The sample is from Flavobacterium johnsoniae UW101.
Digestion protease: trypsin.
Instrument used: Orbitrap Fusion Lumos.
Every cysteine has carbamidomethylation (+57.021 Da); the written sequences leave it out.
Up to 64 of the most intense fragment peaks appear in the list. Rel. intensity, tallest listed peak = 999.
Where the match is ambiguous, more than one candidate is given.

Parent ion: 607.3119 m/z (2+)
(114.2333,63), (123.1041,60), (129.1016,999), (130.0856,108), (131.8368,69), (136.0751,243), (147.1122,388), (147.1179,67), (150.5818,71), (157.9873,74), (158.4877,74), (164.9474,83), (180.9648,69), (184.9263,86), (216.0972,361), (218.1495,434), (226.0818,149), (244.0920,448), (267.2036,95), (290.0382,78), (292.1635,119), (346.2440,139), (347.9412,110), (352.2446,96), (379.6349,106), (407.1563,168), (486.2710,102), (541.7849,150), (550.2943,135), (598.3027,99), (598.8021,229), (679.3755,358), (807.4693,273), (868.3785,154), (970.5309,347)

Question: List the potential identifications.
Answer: NEYKDAFKAK (confidence 0.99)

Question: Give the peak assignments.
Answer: y1-H2O+ = 129.1016, y1-NH3+ = 130.0856, imm(Y) = 136.0751, y1+ = 147.1122, a2+ = 216.0972, y2+ = 218.1495, b2-H2O+ = 226.0818, b2+ = 244.0920, internal-YK = 292.1635, y3+ = 346.2440, b3+ = 407.1563, y9++ = 550.2943, p-H2O++ = 598.3027, p-NH3++ = 598.8021, y6+ = 679.3755, y7+ = 807.4693, b7+ = 868.3785, y8+ = 970.5309

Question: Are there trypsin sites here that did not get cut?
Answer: Missed sites: 2, after K4 and K8.

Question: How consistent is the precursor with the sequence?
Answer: The m/z should be 607.3142 in theory, so the error is -3.8 ppm.

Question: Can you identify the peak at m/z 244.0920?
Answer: m/z 244.0920 = b2+; the first 2 residues (NE), charge 1+.